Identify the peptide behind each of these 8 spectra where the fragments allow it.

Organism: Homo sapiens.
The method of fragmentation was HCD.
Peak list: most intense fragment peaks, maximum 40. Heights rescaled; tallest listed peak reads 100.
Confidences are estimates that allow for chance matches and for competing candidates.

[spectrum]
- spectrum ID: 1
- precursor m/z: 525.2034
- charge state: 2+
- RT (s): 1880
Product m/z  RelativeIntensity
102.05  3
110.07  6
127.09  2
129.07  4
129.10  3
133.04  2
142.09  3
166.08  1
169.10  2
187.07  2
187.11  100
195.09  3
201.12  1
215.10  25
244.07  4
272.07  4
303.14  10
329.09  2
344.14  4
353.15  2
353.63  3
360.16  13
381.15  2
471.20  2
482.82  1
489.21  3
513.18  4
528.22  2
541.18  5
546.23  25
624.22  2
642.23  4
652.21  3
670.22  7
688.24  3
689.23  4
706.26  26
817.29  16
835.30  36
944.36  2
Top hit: DVEC[Carbamidomethyl]GEGHF - 99%
Assigned peaks: 102.05 [immonium E] | 110.07 [immonium H] | 133.04 [immonium C(cam)] | 166.08 [y1] | 187.11 [a2] | 195.09 [int. GH] | 215.10 [b2] | 303.14 [y2] | 344.14 [b3] | 353.63 [y6²⁺] | 360.16 [y3] | 381.15 [int. GEGH] | 471.20 [y4-H2O] | 489.21 [y4] | 528.22 [y5-H2O] | 546.23 [y5] | 688.24 [y6-H2O] | 706.26 [y6] | 817.29 [y7-H2O] | 835.30 [y7]

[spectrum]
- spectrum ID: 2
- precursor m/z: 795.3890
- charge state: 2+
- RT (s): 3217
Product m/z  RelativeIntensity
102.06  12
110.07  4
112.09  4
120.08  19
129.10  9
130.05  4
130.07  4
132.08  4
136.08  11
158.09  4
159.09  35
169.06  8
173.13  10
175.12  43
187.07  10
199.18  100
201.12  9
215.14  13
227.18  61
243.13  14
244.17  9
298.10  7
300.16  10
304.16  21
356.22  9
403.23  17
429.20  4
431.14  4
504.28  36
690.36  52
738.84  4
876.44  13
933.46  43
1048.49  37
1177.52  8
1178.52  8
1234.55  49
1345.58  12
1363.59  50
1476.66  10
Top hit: ILEGEDGWWTVER - 99%
Assigned peaks: 102.06 [immonium E] | 112.09 [immonium R-NH3] | 158.09 [y1-NH3] | 159.09 [immonium W] | 169.06 [int. EG-H2O] | 173.13 [int. TV-CO] | 175.12 [y1] | 187.07 [int. EG] | 199.18 [a2] | 201.12 [int. TV] | 215.14 [int. LE-CO] | 227.18 [b2] | 243.13 [int. LE] | 300.16 [int. LEG] | 304.16 [y2] | 356.22 [b3] | 403.23 [y3] | 429.20 [int. LEGE] | 431.14 [int. EGED] | 504.28 [y4] | 690.36 [y5] | 738.84 [y12²⁺] | 876.44 [y6] | 933.46 [y7] | 1048.49 [y8] | 1177.52 [y9] | 1178.52 [y9+i] | 1234.55 [y10] | 1345.58 [y11-H2O] | 1363.59 [y11]

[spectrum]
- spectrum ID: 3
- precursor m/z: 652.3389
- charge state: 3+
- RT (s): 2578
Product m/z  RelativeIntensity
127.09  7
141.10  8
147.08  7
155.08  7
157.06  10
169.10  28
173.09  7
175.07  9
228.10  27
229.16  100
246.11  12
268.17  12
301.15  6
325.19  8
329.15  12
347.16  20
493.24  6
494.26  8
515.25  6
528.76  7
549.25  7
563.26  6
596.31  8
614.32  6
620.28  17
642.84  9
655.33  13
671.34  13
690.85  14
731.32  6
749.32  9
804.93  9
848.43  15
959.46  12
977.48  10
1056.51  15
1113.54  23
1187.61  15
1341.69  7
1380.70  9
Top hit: SSATPAVGPPLEGPEHQAPL - 99%
Assigned peaks: 127.09 [int. GP-CO] | 141.10 [int. PA-CO] | 147.08 [a2] | 155.08 [int. GP] | 157.06 [b2-H2O] | 169.10 [int. PA] | 173.09 [int. AT] | 175.07 [b2] | 228.10 [b3-H2O] | 229.16 [y2] | 246.11 [b3] | 268.17 [int. PAV] | 325.19 [int. PAVG] | 329.15 [b4-H2O] | 347.16 [b4] | 494.26 [int. PPLEG] | 515.25 [b6] | 563.26 [int. PEHQA] | 596.31 [b7-H2O] | 614.32 [b7] | 642.84 [y12²⁺] | 671.34 [b8] | 804.93 [y16²⁺] | 848.43 [y8] | 959.46 [y9-H2O] | 977.48 [y9] | 1187.61 [y11] | 1341.69 [y13]

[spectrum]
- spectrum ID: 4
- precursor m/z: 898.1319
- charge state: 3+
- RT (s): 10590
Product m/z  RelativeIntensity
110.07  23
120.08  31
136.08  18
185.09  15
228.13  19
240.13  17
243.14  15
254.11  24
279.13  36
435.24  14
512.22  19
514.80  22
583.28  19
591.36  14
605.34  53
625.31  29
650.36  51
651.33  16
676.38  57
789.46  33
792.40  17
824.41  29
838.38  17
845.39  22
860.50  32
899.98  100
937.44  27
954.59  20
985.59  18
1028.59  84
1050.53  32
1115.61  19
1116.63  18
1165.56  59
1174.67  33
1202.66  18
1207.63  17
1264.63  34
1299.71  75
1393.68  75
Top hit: ASEQVWHVLDVEPSSPAALAGLRPY - 99%
Assigned peaks: 110.07 [immonium H] | 136.08 [immonium Y] | 185.09 [int. PS] | 228.13 [int. QV] | 240.13 [int. PAA] | 279.13 [y2] | 435.24 [y3] | 514.80 [y10²⁺] | 583.28 [b10²⁺] | 605.34 [y5] | 650.36 [y13²⁺] | 676.38 [y6] | 789.46 [y7] | 838.38 [b7] | 860.50 [y8] | 937.44 [b8] | 1028.59 [y10] | 1050.53 [b9] | 1115.61 [y11] | 1165.56 [b10] | 1202.66 [y12] | 1207.63 [b23²⁺] | 1264.63 [b11] | 1299.71 [y13] | 1393.68 [b12]

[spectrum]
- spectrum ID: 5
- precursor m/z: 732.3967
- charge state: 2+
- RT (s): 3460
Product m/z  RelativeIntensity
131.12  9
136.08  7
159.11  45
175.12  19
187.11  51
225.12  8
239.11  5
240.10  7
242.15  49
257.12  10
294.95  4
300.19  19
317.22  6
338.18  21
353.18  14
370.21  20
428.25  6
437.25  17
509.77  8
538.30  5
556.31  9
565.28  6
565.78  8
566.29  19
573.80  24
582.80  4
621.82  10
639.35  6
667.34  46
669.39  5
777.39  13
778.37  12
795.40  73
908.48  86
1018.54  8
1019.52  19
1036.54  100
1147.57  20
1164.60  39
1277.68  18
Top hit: SVLQQLQTEVYR - 99%
Assigned peaks: 136.08 [immonium Y] | 159.11 [a2] | 175.12 [y1] | 187.11 [b2] | 242.15 [int. LQ] | 257.12 [int. QQ] | 300.19 [b3] | 338.18 [y2] | 370.21 [int. LQQ] | 428.25 [b4] | 437.25 [y3] | 509.77 [y8-H2O²⁺] | 538.30 [b5-H2O] | 556.31 [b5] | 566.29 [y4] | 573.80 [y9-H2O²⁺] | 582.80 [y9²⁺] | 639.35 [y10²⁺] | 667.34 [y5] | 669.39 [b6] | 777.39 [y6-H2O] | 778.37 [y6-NH3] | 795.40 [y6] | 908.48 [y7] | 1018.54 [y8-H2O] | 1019.52 [y8-NH3] | 1036.54 [y8] | 1147.57 [y9-NH3] | 1164.60 [y9] | 1277.68 [y10]

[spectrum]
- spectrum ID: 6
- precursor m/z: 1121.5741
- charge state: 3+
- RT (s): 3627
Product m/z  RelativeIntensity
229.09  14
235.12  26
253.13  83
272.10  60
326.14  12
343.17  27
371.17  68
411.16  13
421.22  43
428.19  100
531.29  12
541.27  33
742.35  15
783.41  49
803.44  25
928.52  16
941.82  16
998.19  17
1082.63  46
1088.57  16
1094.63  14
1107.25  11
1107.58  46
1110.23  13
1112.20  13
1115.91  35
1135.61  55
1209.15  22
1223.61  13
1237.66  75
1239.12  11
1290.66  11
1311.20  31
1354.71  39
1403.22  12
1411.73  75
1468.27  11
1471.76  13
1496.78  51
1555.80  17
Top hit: [Carbamyl]-GGNVGINSFGFGGSNVHIILRPNTQPPPAPAPH - 90%
Assigned peaks: 235.12 [y2-H2O] | 253.13 [y2] | 272.10 [b3] | 343.17 [a4] | 371.17 [b4] | 411.16 [b5-NH3] | 421.22 [y4] | 428.19 [b5] | 531.29 [int. PPPAPA] | 541.27 [b6] | 742.35 [b8] | 783.41 [y8] | 803.44 [y15²⁺] | 928.52 [y17²⁺] | 1115.91 [parent-NH3³⁺] | 1135.61 [y22²⁺] | 1209.15 [y23²⁺] | 1223.61 [y12] | 1237.66 [y24²⁺] | 1290.66 [b25²⁺] | 1311.20 [y25²⁺] | 1354.71 [y26²⁺] | 1403.22 [y27-NH3²⁺] | 1411.73 [y27²⁺] | 1468.27 [y28²⁺] | 1471.76 [b29²⁺] | 1496.78 [y29²⁺] | 1555.80 [b31²⁺]

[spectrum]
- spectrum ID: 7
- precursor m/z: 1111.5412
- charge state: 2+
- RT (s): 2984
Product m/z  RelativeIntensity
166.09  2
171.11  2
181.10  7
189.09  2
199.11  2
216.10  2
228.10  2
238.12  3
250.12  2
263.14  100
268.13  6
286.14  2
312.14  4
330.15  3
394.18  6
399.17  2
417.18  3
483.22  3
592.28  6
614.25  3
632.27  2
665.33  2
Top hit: STGSPASLASNLEISQSPTMPF - 60%
Assigned peaks: 166.09 [y1] | 171.11 [int. PT-CO] | 181.10 [int. PT-H2O] | 189.09 [b2] | 199.11 [int. PT] | 216.10 [int. SQ] | 228.10 [b3-H2O] | 263.14 [y2] | 268.13 [int. SPT-H2O] | 286.14 [int. SPT] | 312.14 [int. PTM-H2O] | 330.15 [int. PTM] | 394.18 [y3] | 417.18 [int. SPTM] | 483.22 [b6-H2O] | 592.28 [y5]

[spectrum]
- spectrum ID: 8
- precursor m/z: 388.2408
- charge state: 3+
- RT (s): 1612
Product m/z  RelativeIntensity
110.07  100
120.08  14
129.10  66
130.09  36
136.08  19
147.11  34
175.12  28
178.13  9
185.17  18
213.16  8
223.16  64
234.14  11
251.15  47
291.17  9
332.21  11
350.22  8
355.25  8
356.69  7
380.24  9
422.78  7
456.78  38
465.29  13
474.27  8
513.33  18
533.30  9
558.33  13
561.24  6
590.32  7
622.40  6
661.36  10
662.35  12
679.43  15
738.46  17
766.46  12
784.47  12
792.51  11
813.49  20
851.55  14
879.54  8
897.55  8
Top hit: HLVVRPGLGSK - 99%
Assigned peaks: 110.07 [immonium H] | 129.10 [y1-H2O] | 130.09 [y1-NH3] | 147.11 [y1] | 185.17 [int. LV-CO] | 213.16 [int. LV] | 223.16 [a2] | 234.14 [y2] | 251.15 [b2] | 291.17 [y3] | 332.21 [b3-H2O] | 350.22 [b3] | 355.25 [int. VVR] | 380.24 [b7²⁺] | 456.78 [y9²⁺] | 465.29 [b9²⁺] | 513.33 [y10²⁺] | 558.33 [y6] | 813.49 [y8]